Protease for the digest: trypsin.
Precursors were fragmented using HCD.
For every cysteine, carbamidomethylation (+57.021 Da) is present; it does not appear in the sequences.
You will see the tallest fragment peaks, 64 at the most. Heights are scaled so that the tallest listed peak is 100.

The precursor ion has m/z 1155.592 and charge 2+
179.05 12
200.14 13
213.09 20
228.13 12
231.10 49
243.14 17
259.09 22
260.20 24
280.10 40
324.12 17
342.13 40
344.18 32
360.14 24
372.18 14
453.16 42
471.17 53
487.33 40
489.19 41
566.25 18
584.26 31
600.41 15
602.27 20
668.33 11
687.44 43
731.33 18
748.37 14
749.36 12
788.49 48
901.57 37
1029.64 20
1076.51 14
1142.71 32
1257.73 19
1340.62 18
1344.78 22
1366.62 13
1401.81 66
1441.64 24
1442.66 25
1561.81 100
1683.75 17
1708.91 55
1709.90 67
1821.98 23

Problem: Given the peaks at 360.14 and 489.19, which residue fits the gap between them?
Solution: Taking the difference yields 129.05, in agreement with glutamate (E), residue mass 129.04.

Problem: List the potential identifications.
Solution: EETELFCGSDLQITSINILK
ID confidence: 90%

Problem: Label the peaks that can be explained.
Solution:
ion	m/z
internal IN-28	200.14
internal IN	228.13
a2	231.10
internal EL	243.14
b2	259.09
y2	260.20
b3-18	342.13
internal TEL	344.18
b3	360.14
b4-18	471.17
y4	487.33
b4	489.19
b5-18	584.26
y5	600.41
b5	602.27
y6	687.44
b6-18	731.33
y7	788.49
y8	901.57
y9	1029.64
y10	1142.71
y11	1257.73
y12	1344.78
y13	1401.81
y14	1561.81
y15	1708.91
y16	1821.98

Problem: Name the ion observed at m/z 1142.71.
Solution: The peak at m/z 1142.71 is y10: the last 10 residues (LQITSINILK), charge 1+.

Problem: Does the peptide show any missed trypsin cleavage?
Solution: No.